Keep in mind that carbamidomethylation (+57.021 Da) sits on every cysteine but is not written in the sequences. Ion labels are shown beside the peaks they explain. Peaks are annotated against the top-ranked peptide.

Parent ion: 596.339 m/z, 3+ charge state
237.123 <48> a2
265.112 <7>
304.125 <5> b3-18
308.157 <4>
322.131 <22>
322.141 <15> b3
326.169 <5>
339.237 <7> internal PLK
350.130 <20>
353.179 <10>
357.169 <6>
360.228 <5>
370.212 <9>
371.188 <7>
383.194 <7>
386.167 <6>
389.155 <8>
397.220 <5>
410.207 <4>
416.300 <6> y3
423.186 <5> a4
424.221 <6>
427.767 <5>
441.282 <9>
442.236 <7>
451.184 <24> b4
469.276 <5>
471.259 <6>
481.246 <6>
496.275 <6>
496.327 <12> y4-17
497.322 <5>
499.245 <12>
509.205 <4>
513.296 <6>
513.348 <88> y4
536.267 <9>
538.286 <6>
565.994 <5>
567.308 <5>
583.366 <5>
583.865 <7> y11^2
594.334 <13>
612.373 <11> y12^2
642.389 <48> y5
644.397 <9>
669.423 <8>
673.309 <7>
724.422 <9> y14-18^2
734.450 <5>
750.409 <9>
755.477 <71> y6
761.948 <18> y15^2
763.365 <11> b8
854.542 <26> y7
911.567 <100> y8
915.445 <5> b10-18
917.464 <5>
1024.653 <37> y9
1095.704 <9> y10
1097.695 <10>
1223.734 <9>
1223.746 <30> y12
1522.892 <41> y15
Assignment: TYGEIGAALGVIEPLKR 0.99
Modified residues: none; Molecular formula: C81H135N21O24; Intensity explained: 67%; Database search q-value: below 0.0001; Measured neutral mass: 1785.995 Da; Order taken from the database: T1-Y2, L15-R17

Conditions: The specimen is from Caulobacter vibrioides NA1000. Conditions of this sample: strain: NA1000; material: whole cells. Digestion of the proteins employed trypsin. MS used: timsTOF Pro.